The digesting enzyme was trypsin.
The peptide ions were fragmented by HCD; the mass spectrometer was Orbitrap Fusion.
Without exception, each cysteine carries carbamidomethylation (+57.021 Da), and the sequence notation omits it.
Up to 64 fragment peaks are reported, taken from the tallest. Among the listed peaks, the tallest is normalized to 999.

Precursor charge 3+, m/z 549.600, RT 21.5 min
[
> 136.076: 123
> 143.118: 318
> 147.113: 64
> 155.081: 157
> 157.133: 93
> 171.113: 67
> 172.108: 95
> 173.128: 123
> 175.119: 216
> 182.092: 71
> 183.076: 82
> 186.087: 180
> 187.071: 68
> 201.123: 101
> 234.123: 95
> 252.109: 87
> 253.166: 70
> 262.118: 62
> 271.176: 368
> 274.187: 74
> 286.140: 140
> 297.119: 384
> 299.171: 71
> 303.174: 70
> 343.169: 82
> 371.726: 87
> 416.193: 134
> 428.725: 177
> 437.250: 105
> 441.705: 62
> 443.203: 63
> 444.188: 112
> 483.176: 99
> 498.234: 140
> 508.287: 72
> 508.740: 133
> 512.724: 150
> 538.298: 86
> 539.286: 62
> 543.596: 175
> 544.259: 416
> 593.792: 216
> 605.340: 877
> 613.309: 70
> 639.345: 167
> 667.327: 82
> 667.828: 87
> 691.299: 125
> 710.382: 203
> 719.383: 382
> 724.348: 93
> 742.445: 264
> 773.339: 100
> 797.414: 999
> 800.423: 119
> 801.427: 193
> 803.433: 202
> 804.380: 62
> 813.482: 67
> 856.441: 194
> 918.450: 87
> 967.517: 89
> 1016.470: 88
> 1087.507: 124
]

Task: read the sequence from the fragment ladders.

Precursor m/z 549.600 at 3+ works out to 1645.778 Da neutral mass.

y ladder (C-terminus first), start = water + proton (19.018):
y1 175.119: +156.101 = R
y2 274.187: +99.068 = V
y3 437.250: +163.063 = Y
y4 508.287: +71.037 = A
y5 605.340: +97.053 = P
y6 719.383: +114.043 = N
y7 856.441: +137.058 = H
y8 1016.470: +160.029 = C(+57.02)
y9 1087.507: +71.037 = A
From the last y ion up to MH+: 559.28 = unidentified residues

That gives [gap 559.28]ACHNPAYVR; these steps do not settle the rest.

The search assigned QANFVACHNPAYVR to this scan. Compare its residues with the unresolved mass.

QANFV weighs 559.275, for the gap of 559.28.
Peptide mass: 1645.778 Da (calculated).

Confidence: 99%
Fragment ions:
- 136.076: imm. Y
- 143.118: internal VA-CO
- 171.113: internal VA
- 172.108: a2
- 175.119: y1
- 182.092: b2-H2O
- 183.076: b2-NH3
- 234.123: internal NF-CO
- 252.109: internal HN
- 262.118: internal NF
- 274.187: y2
- 297.119: b3-NH3
- 303.174: y5++
- 428.725: y7++
- 437.250: y3
- 443.203: b4-H2O
- 444.188: b4-NH3
- 483.176: internal ACHN
- 508.287: y4
- 508.740: y8++
- 512.724: b9-H2O++
- 543.596: precursor-H2O+++
- 544.259: y9++
- 593.792: y10++
- 605.340: y5
- 613.309: b6-H2O
- 667.327: y11++
- 667.828: y11++ 13C
- 719.383: y6
- 724.348: y12++
- 773.339: b7-H2O
- 856.441: y7
- 1016.470: y8
- 1087.507: y9
Another precursor seems to contribute: GAGISATYTVR (2+, m/z 548.29): b3 186.087, b4 299.171, y4 538.298, y5 639.345, y6 710.382, y7 797.414, y9 967.517